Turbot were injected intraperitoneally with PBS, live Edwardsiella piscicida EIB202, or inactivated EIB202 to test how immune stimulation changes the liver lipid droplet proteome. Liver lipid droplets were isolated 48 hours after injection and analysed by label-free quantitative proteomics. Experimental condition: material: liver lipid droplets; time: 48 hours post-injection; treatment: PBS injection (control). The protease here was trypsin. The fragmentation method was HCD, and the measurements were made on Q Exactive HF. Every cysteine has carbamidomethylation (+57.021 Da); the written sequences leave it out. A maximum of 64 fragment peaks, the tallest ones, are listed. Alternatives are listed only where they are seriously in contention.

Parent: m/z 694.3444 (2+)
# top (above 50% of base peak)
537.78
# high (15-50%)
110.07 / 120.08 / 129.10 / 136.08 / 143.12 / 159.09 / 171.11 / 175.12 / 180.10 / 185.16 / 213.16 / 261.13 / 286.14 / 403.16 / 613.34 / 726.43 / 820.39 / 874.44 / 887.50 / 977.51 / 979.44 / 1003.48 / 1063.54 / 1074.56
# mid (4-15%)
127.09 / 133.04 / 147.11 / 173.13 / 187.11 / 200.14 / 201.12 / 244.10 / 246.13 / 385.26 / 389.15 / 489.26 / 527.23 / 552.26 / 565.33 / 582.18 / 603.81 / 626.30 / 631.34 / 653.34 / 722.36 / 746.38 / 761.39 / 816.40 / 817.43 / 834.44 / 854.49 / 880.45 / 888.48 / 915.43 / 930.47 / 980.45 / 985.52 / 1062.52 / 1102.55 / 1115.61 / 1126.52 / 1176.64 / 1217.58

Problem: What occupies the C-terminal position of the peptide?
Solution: Arginine, R.

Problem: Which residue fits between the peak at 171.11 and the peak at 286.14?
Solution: The gap is 115.03, which matches aspartate (D), residue mass 115.03.

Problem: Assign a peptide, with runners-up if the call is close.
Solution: GLDVEGWEVVER
How sure: high, 99%
Alternative assignments: none

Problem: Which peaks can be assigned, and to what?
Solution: y_7 = 874.44 | y_8 = 1003.48 | b_3 = 286.14 | y_1 = 175.12 | W immonium = 159.09 | a_2 = 143.12 | b_2 = 171.11 | y_6 = 817.43 | y_10 = 1217.58 | y_9 = 1102.55 | y_5 = 631.34